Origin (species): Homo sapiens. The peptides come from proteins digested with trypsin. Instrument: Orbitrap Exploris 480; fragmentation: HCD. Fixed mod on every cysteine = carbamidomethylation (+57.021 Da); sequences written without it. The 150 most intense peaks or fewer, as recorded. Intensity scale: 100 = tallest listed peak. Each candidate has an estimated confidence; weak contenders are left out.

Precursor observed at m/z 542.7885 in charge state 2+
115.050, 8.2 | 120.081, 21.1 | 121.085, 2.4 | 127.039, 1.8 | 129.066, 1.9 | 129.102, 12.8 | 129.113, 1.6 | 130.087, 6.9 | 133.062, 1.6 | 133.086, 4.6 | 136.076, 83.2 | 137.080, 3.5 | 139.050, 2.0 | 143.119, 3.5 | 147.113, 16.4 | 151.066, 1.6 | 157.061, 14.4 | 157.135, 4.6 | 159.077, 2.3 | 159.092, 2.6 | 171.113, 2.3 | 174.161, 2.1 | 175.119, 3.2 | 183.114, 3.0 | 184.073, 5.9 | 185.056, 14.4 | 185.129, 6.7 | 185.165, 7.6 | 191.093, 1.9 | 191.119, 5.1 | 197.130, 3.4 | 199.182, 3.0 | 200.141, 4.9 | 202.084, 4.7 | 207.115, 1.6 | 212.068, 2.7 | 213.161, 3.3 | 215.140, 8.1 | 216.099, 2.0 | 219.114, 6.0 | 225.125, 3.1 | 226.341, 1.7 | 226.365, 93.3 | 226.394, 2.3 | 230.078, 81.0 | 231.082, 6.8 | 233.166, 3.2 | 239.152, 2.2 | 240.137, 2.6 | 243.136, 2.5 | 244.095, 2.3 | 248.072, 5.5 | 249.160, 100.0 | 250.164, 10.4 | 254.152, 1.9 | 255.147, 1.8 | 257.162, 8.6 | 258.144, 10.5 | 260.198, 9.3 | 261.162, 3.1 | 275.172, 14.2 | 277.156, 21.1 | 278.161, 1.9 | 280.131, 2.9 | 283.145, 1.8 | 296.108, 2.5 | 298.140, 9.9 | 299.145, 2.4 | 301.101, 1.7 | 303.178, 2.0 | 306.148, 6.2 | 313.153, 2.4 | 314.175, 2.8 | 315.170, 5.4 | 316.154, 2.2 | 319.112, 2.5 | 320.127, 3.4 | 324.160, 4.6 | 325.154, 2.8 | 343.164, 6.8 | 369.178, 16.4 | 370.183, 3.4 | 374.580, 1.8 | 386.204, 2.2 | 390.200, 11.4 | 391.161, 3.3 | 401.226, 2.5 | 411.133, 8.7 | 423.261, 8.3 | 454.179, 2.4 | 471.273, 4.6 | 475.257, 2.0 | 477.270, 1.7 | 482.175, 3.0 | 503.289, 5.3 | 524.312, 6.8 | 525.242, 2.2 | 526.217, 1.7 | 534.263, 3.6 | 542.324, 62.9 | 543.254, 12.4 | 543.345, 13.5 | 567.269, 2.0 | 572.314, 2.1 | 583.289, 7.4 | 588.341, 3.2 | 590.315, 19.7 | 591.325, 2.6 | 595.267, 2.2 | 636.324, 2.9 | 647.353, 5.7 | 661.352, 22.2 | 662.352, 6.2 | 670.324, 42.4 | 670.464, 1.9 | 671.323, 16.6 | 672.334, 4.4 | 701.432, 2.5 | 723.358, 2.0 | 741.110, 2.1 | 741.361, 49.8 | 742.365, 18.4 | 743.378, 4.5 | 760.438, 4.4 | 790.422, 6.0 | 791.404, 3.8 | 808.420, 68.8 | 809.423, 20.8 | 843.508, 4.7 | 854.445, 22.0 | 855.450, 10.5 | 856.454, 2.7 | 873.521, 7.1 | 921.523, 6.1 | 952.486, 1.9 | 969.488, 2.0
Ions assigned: 147.11 (y1), 275.17 (y2), 390.20 (y3), 590.32 (y5), 661.35 (y6), 808.42 (y7), 277.16 (b2), 129.10 (y1-H2O), 130.09 (y1-NH3), 257.16 (y2-H2O), 258.14 (y2-NH3), 249.16 (a2), 306.15 (internal FAS), 120.08 (F immonium), 136.08 (Y immonium), 121.09 (F immonium iso1), 137.08 (Y immonium iso1), 250.16 (a2 iso1), 278.16 (b2 iso1), 662.35 (y6 iso1), 809.42 (y7 iso1)
Peptide: YIFASLDQK
Est. probability: 0.99
Modified residues: none
Molecular formula: C51H77N11O15
Calculated mass: 1083.5601 Da
Precursor error: +2.2 ppm
Cleavages seen: 6 of 8
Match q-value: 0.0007
Source protein: A-kinase anchor protein 13 (AKAP13, Q12802)
Residues: 2269-2277
Stretches of unproven order: Y1-I2, S5-L6